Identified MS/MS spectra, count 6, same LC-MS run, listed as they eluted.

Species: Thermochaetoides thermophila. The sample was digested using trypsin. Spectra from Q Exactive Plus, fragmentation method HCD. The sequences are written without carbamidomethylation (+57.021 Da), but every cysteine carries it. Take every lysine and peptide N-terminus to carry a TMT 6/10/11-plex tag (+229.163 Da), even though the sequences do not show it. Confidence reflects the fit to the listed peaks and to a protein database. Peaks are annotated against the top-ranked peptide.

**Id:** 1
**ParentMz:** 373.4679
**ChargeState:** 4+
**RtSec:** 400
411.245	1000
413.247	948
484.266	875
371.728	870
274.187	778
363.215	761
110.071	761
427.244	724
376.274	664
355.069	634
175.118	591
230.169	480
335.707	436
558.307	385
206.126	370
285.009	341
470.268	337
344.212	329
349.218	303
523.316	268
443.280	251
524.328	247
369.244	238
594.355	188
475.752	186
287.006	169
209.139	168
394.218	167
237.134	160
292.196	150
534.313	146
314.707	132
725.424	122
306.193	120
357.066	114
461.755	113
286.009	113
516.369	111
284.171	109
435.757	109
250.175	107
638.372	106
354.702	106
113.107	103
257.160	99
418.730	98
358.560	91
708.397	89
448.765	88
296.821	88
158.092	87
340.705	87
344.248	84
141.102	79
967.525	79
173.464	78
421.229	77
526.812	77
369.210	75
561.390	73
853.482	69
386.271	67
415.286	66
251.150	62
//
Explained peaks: y1 +R at 175.118, y2 +V at 274.187, y3 +H at 411.245, y3++ at 206.126, y4 +L at 524.328, y5 +N at 638.372, b1 +R at 386.271, b4++ +PGA at 306.193, b5 +N at 725.424, b5++ at 363.215, b6 +Q at 853.482, b6++ at 427.244, b7 +N at 967.525, b7++ at 484.266, y1-NH3 at 158.092, y2-NH3 at 257.160, y3-NH3 at 394.218, b3-NH3 at 523.316, b4-NH3 at 594.355, b5-NH3 at 708.397, b5-NH3++ at 354.702, b6-NH3++ at 418.730, b7-NH3++ at 475.752, p-NH3++++ at 369.210, int HV-CO at 209.139, int HV at 237.134, int LH at 251.150, H immonium at 110.071, cleaved tag at 230.169
Call: RPGANQNLHVR
Confidence: 0.99
Other possibilities: nothing close

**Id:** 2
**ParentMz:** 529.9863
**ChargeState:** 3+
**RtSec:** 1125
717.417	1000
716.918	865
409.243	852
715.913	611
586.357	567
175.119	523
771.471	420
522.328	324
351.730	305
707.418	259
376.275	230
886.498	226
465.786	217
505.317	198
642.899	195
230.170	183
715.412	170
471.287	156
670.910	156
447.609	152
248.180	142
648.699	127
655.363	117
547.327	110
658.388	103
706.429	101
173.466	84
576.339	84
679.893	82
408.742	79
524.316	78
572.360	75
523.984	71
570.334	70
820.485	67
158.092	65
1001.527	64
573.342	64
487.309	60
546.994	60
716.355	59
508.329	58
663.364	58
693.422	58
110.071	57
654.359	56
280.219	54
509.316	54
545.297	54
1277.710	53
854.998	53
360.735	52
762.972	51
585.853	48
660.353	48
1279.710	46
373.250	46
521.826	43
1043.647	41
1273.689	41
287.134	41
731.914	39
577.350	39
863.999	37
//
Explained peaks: y1 +R at 175.119, y4 +QLE at 545.297, y5 +I at 658.388, y6 +I at 771.471, y7 +D at 886.498, y8 +D at 1001.527, b2++ +KD at 351.730, b3++ +D at 409.243, b4++ +I at 465.786, b5 +I at 1043.647, b5++ at 522.328, b6++ +Q at 586.357, b7++ +L at 642.899, b8++ +E at 707.418, y1-NH3 at 158.092, y2-NH3 at 287.134, b6-H2O++ at 577.350, p-H2O+++ at 523.984, p-NH3+++ at 524.316, cleaved tag at 230.170
Call: KDDIIQLER
Confidence: 0.99
Other possibilities: nothing close

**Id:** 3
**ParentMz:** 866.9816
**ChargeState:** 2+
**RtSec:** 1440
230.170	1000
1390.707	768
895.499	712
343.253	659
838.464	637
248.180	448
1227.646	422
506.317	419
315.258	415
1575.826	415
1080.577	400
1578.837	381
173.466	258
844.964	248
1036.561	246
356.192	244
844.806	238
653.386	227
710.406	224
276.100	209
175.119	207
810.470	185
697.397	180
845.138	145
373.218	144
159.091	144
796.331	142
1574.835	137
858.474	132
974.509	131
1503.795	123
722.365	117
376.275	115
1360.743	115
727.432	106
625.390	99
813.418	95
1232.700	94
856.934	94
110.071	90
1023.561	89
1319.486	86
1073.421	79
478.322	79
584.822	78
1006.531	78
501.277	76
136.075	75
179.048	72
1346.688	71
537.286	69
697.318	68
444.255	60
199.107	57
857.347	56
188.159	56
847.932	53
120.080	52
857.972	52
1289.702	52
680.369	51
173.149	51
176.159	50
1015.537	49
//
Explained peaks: y1 +R at 175.119, y3 +PT at 373.218, y4 +A at 444.255, y5 +G at 501.277, y7 +PV at 697.397, y9 +PT at 895.499, y10 +Q at 1023.561, y11 +G at 1080.577, y12 +F at 1227.646, y13 +Y at 1390.707, b1 +I at 343.253, b2 +Y at 506.317, b3 +F at 653.386, b4 +G at 710.406, b5 +Q at 838.464, b7 +PT at 1036.561, b10 +PVG at 1289.702, b11 +A at 1360.743, y3-NH3 at 356.192, y7-NH3 at 680.369, y10-NH3 at 1006.531, a1 at 315.258, a2 at 478.322, a3 at 625.390, a5 at 810.470, p-H2O++ at 857.972, p-NH3++ at 858.474, int PT at 199.107, F immonium at 120.080, Y immonium at 136.075, cleaved tag at 230.170
Call: IYFGQPTPVGAPTR
Confidence: 0.99
Other possibilities: nothing close

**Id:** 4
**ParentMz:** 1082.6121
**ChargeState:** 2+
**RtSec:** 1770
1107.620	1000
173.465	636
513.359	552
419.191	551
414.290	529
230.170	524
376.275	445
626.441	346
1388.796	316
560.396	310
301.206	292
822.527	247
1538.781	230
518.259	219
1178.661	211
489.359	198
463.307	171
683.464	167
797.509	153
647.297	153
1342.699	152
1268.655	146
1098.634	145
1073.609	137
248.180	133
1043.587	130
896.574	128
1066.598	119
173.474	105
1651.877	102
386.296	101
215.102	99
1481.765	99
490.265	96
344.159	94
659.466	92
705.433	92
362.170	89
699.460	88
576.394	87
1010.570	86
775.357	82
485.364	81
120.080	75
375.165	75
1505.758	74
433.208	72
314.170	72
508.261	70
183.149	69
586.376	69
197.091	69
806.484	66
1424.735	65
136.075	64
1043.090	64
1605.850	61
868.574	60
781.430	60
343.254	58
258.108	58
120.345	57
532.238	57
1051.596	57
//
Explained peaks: y1 +K at 376.275, y2 +L at 489.359, y3 +A at 560.396, y4 +V at 659.466, y5 +Y at 822.527, y7 +ED at 1066.598, y9 +SD at 1268.655, y11 +GV at 1424.735, y12 +G at 1481.765, y13 +G at 1538.781, y14 +L at 1651.877, b1 +A at 301.206, b2 +I at 414.290, b3 +V at 513.359, b4 +L at 626.441, b5 +G at 683.464, b7 +GG at 797.509, b8 +V at 896.574, b10 +SD at 1098.634, b12 +ED at 1342.699, b13 +Y at 1505.758, a2 at 386.296, a3 at 485.364, a8 at 868.574, p-H2O++ at 1073.609, Y immonium at 136.075, cleaved tag at 230.170
Call: AIVLGGGVSDEDYVALK
Confidence: 0.99
Other possibilities: nothing close

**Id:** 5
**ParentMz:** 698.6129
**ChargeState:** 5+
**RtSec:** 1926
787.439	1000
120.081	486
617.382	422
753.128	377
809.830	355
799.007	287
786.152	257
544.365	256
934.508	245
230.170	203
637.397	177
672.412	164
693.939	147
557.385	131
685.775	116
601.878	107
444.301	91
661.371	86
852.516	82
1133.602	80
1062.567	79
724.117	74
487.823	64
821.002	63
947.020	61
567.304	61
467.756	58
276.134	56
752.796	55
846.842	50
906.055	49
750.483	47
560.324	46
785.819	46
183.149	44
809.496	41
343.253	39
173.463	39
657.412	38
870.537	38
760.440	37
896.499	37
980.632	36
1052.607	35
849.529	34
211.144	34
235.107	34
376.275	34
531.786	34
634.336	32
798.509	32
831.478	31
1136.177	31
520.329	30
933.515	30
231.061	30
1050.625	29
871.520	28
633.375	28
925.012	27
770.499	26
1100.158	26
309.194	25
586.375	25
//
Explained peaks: y1 +K at 376.275, y3 +SG at 520.329, y4 +P at 617.382, y4++ at 309.194, y5++ +K at 487.823, y6++ +L at 544.365, y7++ +D at 601.878, y8++ +A at 637.397, y9++ +L at 693.939, y10++ +L at 750.483, y11++ +P at 799.007, y12++ +T at 849.529, y13+++ +K at 685.775, y14+++ +D at 724.117, y15+++ +S at 753.128, y16+++ +V at 786.152, y17+++ +A at 809.830, y18+++ +Q at 852.516, b1 +L at 343.253, b2 +T at 444.301, b3 +I at 557.385, b4 +D at 672.412, b5 +D at 787.439, b6 +F at 934.508, b7 +Q at 1062.567, b8 +A at 1133.602, b12++ at 896.499, b13++ +T at 947.020, int PL-CO at 183.149, int PL at 211.144, int DD at 231.061, int FQ at 276.134, int SDK at 560.324, int DLK at 586.375, int ADLK at 657.412, int SDKT at 661.371, F immonium at 120.081, cleaved tag at 230.170
Call: LTIDDFQAVSDKTPLLADLKPSGK
Confidence: 0.99
Other possibilities: nothing close

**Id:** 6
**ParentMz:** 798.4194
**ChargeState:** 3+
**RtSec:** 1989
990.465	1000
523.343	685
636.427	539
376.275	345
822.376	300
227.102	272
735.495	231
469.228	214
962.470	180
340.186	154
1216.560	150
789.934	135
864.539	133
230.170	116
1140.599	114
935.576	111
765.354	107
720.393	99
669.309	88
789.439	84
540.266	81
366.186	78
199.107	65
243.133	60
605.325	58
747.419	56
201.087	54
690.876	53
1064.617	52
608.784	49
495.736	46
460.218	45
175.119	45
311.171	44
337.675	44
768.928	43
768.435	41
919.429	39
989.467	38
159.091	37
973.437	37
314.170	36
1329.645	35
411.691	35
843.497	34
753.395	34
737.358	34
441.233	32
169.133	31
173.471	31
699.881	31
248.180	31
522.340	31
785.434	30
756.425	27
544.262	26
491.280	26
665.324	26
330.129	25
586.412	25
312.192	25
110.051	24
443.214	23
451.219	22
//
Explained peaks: y1 +K at 376.275, y2 +F at 523.343, y3 +L at 636.427, y4 +V at 735.495, y5 +E at 864.539, y6 +A at 935.576, y7 +E at 1064.617, b2 +FN at 491.280, b3 +N at 605.325, b4 +C at 765.354, b5 +G at 822.376, b6 +P at 919.429, b7 +A at 990.465, b9 +PE at 1216.560, b10 +L at 1329.645, b7-NH3 at 973.437, a4 at 737.358, a7 at 962.470, int PE-CO at 199.107, int EA at 201.087, int PE at 227.102, int EL at 243.133, int LEA at 314.170, int EAE at 330.129, int PEL at 340.186, int ELEA at 443.214, int PELE at 469.228, int PELEA at 540.266, int PELEAE at 669.309, cleaved tag at 230.170
Call: FNNCGPAPELEAEVLFK
Confidence: 0.99
Other possibilities: nothing close